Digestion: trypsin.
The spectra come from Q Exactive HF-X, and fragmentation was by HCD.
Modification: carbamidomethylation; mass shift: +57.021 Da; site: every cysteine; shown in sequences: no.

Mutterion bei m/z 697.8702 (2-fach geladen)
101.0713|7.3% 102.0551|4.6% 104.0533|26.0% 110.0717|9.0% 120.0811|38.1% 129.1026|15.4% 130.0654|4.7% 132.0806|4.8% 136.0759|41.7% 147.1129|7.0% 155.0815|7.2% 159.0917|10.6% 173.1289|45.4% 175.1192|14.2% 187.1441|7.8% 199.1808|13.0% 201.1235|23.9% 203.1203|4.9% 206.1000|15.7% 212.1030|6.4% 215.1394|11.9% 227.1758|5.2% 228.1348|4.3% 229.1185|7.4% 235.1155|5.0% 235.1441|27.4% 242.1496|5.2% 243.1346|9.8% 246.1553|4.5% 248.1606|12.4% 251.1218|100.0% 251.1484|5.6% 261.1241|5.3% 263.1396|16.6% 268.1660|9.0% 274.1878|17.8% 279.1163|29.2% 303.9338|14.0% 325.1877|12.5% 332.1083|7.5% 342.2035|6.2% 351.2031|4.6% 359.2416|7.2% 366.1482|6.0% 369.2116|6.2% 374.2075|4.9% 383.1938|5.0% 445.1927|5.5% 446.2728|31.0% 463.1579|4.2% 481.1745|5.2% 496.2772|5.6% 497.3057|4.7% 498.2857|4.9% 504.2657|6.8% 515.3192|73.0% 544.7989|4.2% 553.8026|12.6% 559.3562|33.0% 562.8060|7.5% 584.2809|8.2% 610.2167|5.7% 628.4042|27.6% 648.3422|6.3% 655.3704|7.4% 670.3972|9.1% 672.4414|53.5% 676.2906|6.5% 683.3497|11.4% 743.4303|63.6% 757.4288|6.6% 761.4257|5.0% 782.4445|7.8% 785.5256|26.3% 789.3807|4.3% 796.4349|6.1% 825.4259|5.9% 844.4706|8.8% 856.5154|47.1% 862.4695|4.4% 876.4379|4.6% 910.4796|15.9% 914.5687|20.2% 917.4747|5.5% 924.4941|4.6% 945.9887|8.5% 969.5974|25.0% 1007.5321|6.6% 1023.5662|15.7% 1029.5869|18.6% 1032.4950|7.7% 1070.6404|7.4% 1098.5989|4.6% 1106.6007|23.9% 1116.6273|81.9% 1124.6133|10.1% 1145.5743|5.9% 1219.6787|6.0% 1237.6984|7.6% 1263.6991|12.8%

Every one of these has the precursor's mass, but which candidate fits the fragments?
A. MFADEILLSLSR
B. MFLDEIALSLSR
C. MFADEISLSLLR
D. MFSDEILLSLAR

MFSDEILLSLAR, labeled D. Matched b and y ions stand at 4 for A, 4 for B, 4 for C and 15 for D.

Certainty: 99%
Fragment matches:
  102.06 E immonium
  104.05 M immonium
  120.08 F immonium
  175.12 y1
  246.16 y2
  251.12 a2
  279.12 b2
  332.11 int. SDE
  359.24 y3
  366.15 b3
  445.19 int. SDEI
  446.27 y4
  481.17 b4
  559.36 y5
  610.22 b5
  672.44 y6
  785.53 y7
  914.57 y8
  1029.59 y9
  1116.63 y10
  1263.70 y11
Probably co-isolated: TVLELQYVLDKLGDDDVR, 3+, precursor 697.70. Ions: b2 201.12, y2 274.19, y6 676.29, y8 917.47, y9 1032.50, y10 1145.57